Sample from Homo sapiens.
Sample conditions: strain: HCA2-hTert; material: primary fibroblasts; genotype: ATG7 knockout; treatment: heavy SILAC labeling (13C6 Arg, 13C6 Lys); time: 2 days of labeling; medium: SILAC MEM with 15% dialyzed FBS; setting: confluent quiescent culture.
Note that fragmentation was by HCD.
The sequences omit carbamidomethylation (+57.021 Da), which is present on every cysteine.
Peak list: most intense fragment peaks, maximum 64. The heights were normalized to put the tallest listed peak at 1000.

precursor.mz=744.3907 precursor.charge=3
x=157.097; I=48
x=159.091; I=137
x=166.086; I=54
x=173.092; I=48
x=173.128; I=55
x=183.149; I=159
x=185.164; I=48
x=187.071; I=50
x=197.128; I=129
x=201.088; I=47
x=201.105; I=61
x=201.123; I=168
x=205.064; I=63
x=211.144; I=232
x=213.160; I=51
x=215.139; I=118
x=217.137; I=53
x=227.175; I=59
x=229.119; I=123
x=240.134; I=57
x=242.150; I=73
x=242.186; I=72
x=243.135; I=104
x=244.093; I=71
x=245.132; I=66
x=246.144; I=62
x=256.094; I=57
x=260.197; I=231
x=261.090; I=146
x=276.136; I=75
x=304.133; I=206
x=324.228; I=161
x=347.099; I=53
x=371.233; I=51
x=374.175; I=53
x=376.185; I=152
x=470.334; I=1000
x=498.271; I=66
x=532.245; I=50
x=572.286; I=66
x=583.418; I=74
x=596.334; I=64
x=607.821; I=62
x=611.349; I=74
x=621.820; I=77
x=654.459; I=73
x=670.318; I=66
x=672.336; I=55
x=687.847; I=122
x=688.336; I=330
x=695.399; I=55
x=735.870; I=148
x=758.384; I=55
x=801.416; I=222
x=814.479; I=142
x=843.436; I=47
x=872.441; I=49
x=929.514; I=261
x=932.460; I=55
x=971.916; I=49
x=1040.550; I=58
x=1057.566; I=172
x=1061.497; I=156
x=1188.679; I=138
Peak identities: y(4) (470.334), b(7) (688.336), y(8) (929.514), LP internal (211.144), y(2) (260.197), b(8) (801.416), b(3) (304.133), y(9) (1057.566), LD-CO internal (201.123), LPL internal (324.228), LP-CO internal (183.149), b(10) (1061.497), ME internal (261.090), y(7) (814.479), LD internal (229.119), EL-CO internal (215.139), EL internal (243.135), a(3) (276.136), y(5) (583.418), LQ internal (242.150), y(6) (654.459), y(2)-H2O (242.186), QD internal (244.093), b(7)-H2O (670.318), LM internal (245.132), b(2) (205.064), LL internal (227.175), y(9)-NH3 (1040.550), b(3)-CH4SO (240.134), b(9) (932.460), LM-CO internal (217.137), DCA internal (347.099), LME internal (374.175), VL internal (213.160), b(5) (532.245), VL-CO internal (185.164), GV internal (157.097)
Proposed peptides:
1) M[+15.9949]GVLDGVLMELQDCALPLLK, probability 99%
Calculated mass: 2230.1411 Da
Error: +4.1 ppm
Bond coverage: 14 of 19
From protein: Malate dehydrogenase, cytoplasmic (MDH1, P40925)